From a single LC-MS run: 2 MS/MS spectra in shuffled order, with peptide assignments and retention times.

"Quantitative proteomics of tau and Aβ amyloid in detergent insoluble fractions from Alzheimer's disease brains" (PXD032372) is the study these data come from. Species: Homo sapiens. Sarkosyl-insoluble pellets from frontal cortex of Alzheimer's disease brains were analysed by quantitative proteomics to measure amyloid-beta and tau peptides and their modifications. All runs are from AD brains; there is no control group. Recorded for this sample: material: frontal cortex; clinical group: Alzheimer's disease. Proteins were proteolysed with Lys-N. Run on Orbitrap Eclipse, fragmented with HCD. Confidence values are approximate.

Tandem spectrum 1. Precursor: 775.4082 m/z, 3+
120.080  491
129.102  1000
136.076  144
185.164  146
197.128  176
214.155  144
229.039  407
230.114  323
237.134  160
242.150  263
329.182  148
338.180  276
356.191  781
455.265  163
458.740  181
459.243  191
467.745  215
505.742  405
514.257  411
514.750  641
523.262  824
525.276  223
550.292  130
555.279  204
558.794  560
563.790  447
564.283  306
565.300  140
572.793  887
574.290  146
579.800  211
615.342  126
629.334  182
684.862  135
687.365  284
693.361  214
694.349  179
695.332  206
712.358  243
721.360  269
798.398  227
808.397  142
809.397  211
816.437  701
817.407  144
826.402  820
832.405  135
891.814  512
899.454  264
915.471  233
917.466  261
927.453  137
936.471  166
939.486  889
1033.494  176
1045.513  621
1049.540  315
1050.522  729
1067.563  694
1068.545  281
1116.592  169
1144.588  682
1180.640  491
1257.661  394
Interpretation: KSDKDLETQVIQLNEQVHSL, probability 99%
Explained peaks: y_3 (356.19); y_4 (455.27); y_6 (712.36); y_7 (826.40); y_8 (939.49); y_9 (1067.56); y_10 (1180.64); b_5 (574.29); b_6 (687.37); b_8 (917.47); b_9 (1045.51); b_9++ (523.26); b_10 (1144.59); b_10++ (572.79); b_11 (1257.66); b_11++ (629.33); b_12++ (693.36); y_3-H2O (338.18); y_5-H2O (565.30); y_6-H2O (694.35); y_6-NH3 (695.33); y_7-H2O (808.40); y_9-H2O (1049.54); y_9-NH3 (1050.52); y_9-H2O++ (525.28); b_7-H2O (798.40); b_8-H2O (899.45); b_9-H2O++ (514.26); b_9-NH3++ (514.75); b_10-H2O++ (563.79); b_10-NH3++ (564.28); b_12-NH3++ (684.86); a_10 (1116.59); internal-IQ-CO (214.16); internal-TQ (230.11); internal-VH (237.13); internal-IQ (242.15); internal-TQV (329.18)
Recorded at 76.4 min

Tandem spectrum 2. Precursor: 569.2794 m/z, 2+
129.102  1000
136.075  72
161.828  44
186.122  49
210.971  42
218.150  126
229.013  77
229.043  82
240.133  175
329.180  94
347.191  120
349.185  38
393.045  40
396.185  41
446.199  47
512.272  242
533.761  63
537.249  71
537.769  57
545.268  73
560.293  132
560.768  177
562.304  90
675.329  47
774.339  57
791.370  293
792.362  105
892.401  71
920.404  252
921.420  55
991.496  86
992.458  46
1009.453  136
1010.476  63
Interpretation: KGYNVNDEKA, probability 99%
Explained peaks: y_2 (218.15); y_3 (347.19); y_6 (675.33); y_9 (1009.45); b_2 (186.12); b_3 (349.19); b_5 (562.30); b_7 (791.37); b_7++ (396.19); b_8 (920.40); y_3-H2O (329.18); b_4-NH3 (446.20); b_5-NH3 (545.27); b_7-NH3 (774.34); precursor-NH3++ (560.77); imm. Y (136.08)
Recorded at 19.4 min